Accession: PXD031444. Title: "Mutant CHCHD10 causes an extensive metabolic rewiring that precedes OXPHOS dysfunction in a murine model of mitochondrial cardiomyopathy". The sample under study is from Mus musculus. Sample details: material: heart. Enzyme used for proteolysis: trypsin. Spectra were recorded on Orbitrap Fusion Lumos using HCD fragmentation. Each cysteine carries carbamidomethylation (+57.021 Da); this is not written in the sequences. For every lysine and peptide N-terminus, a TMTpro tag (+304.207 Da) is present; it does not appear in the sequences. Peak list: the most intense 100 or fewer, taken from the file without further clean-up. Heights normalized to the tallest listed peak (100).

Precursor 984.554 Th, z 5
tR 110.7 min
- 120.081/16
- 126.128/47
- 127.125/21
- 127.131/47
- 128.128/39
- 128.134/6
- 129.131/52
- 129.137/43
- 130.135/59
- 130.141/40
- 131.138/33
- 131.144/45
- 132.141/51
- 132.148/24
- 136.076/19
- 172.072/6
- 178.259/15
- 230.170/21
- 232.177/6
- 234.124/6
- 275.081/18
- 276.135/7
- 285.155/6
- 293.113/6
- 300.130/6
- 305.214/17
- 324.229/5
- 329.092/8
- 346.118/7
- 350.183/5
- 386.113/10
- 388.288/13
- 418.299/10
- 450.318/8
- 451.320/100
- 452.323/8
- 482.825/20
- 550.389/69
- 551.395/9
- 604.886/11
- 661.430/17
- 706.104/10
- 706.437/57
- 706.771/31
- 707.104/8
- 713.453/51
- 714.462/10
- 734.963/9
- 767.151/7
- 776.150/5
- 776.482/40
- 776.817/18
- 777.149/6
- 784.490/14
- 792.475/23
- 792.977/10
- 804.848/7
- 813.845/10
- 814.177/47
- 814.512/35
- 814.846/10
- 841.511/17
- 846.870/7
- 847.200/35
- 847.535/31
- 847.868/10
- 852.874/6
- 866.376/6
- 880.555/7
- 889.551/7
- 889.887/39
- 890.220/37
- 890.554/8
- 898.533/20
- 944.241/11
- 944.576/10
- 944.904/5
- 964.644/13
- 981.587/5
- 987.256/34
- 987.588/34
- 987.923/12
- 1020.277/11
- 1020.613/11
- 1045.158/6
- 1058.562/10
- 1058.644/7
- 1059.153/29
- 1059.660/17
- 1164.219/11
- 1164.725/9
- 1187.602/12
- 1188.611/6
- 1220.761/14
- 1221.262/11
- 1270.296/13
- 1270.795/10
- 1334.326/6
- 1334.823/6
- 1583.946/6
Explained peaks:
Imm-F: 120.081
tag reporter: 126.128
tag reporter: 127.125
tag reporter: 127.131
tag reporter: 128.128
tag reporter: 128.134
tag reporter: 129.131
tag reporter: 129.137
tag reporter: 130.135
tag reporter: 130.141
tag reporter: 131.138
tag reporter: 131.144
tag reporter: 132.141
tag reporter: 132.148
Imm-Y: 136.076
internal NG: 172.072
internal CGG: 275.081
internal FQ: 276.135
internal NGI: 285.155
internal YE: 293.113
internal QNG: 300.130
tag ion: 305.214
internal PLI: 324.229
internal CGGA: 346.118
b1: 418.299
y1: 451.320
y1 isotope: 452.323
b3++: 482.825
y2: 550.389
y2 isotope: 551.395
b5++: 604.886
b6++: 661.430
b10+++: 706.437
b10+++ isotope: 706.771
b10+++ 2nd isotope: 707.104
y3: 713.453
y3 isotope: 714.462
b7++: 734.963
b12+++: 776.482
b12+++ isotope: 776.817
b12+++ 2nd isotope: 777.149
y4: 784.490
b8++: 792.475
b8++ isotope: 792.977
b13+++: 814.177
b13+++ isotope: 814.512
b13+++ 2nd isotope: 814.846
y5: 841.511
b14+++: 847.200
b14+++ isotope: 847.535
b14+++ 2nd isotope: 847.868
b15+++: 889.887
b15+++ isotope: 890.220
b15+++ 2nd isotope: 890.554
y6: 898.533
b16+++: 944.241
b16+++ isotope: 944.576
b16+++ 2nd isotope: 944.904
b3: 964.644
b17+++: 987.256
b17+++ isotope: 987.588
b17+++ 2nd isotope: 987.923
b18+++: 1020.277
b18+++ isotope: 1020.613
y7: 1058.562
b10++: 1059.153
b10++ isotope: 1059.660
b12++: 1164.219
b12++ isotope: 1164.725
y8: 1187.602
y8 isotope: 1188.611
b13++: 1220.761
b13++ isotope: 1221.262
b14++: 1270.296
b14++ isotope: 1270.795
b15++: 1334.326
b15++ isotope: 1334.823
b8: 1583.946
Best match: LNKPFLFDTKPLIVQYEVNFQNGIECGGAYVK (secure, 99%)
PTMs: only the fixed ones
Formula: C204[13C]28H361N45[15N]8O60S
Monoisotopic mass: 4917.7249 Da
Cleavages seen: 22 of 31
Observed mass: 4917.734 Da
Residues whose order the peaks leave open: N2-K3, P4-F5, T9-K10, P11-L12, N19-I24